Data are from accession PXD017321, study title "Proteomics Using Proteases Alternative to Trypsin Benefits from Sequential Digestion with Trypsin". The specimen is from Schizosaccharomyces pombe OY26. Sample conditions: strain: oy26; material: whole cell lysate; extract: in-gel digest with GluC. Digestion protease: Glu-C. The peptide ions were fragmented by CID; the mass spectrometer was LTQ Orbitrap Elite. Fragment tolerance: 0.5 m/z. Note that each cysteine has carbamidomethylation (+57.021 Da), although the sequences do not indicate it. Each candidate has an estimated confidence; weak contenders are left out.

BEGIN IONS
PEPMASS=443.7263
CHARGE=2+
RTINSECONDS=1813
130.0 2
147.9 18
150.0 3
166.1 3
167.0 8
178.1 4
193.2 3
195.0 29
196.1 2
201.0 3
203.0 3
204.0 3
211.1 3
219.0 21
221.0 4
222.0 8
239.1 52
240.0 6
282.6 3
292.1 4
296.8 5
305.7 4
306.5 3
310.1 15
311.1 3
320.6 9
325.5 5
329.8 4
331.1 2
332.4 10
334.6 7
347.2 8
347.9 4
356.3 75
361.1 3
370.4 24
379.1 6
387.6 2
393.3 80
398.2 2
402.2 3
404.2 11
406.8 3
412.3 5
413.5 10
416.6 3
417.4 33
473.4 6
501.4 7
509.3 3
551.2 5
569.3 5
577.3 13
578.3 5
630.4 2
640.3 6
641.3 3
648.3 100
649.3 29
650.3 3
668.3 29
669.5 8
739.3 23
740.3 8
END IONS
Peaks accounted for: y1-H2O 130.0, y1 147.9, y2-H2O 201.0, a2 211.1, y2 219.0, b2-H2O 221.0, b2 239.1, b3-H2O 292.1, b3 310.1, b7^2 370.4, y7^2 393.3, b5-H2O 551.2, b5 569.3, y5 577.3, y5 M+1 578.3, a6 640.3, y6 648.3, y6 M+1 649.3, b6 668.3, b6 M+1 669.5, b7 739.3, b7 M+1 740.3
Rank 1: THAKMVAE 0.99
Molecular formula: C37H63N11O12S; Calculated monoisotopic mass: 885.4378 Da; Matched intensity: 59%; Protein's organism: Schizosaccharomyces pombe; Precursor neutral mass: 885.438 Da